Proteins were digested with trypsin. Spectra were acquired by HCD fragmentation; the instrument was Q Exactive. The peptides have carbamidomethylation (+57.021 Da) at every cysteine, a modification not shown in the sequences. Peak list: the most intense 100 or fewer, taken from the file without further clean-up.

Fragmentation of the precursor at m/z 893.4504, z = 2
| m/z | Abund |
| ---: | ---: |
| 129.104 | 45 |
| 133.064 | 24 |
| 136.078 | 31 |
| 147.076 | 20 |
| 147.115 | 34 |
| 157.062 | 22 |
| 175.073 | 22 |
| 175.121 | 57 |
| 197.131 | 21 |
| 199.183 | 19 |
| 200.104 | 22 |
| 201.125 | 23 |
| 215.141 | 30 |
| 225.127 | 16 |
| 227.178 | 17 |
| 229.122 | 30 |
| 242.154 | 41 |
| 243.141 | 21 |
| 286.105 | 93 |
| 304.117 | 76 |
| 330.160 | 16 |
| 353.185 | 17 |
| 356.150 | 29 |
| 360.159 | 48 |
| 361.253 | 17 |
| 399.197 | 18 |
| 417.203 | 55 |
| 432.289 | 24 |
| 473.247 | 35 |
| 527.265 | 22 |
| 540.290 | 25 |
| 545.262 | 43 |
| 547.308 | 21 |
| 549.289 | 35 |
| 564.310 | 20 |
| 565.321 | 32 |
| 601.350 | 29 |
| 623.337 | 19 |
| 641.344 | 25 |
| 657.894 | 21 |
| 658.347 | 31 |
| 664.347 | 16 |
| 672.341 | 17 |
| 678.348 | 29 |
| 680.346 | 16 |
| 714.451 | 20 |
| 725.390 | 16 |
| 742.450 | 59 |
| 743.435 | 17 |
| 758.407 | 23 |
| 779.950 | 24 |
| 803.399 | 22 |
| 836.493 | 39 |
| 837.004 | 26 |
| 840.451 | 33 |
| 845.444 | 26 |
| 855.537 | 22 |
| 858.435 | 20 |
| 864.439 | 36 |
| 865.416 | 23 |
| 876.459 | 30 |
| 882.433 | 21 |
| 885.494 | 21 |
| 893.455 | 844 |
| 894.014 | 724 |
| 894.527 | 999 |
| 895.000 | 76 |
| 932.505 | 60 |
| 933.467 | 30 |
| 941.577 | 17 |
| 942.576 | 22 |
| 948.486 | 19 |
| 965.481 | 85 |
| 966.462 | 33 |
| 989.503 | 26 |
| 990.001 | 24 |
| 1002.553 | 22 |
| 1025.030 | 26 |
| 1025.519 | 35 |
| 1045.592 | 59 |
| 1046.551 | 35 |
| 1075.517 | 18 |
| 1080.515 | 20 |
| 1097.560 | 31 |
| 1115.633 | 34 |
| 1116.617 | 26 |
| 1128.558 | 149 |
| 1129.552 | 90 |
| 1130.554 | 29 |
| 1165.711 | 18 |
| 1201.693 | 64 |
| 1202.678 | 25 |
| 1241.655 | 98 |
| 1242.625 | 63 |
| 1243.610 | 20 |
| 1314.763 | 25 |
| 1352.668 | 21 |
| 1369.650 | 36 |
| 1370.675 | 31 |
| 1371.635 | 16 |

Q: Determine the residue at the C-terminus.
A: Lysine, K.

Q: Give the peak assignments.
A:
y1: 147.115
y3: 361.253
y4: 432.289
y5: 547.308
y6: 678.348
y7: 864.439
y8: 965.481
y9: 1128.558
b2: 175.073
b3: 304.117
b4: 417.203
b5: 545.262
b6: 658.347
y1-H2O: 129.104
y11-NH3: 1352.668
b2-H2O: 157.062
b3-H2O: 286.105
b4-H2O: 399.197
b7-H2O: 803.399
a2: 147.076
p++: 893.455
imm(Y): 136.078
y9 13C: 1129.552
y9 13C2: 1130.554

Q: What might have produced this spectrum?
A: SSELQIYTWMDATLK
Chance of being right: 0.99

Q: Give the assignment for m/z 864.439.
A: What appears at m/z 864.439 is y7, namely the last 7 residues (WMDATLK), charge 1+.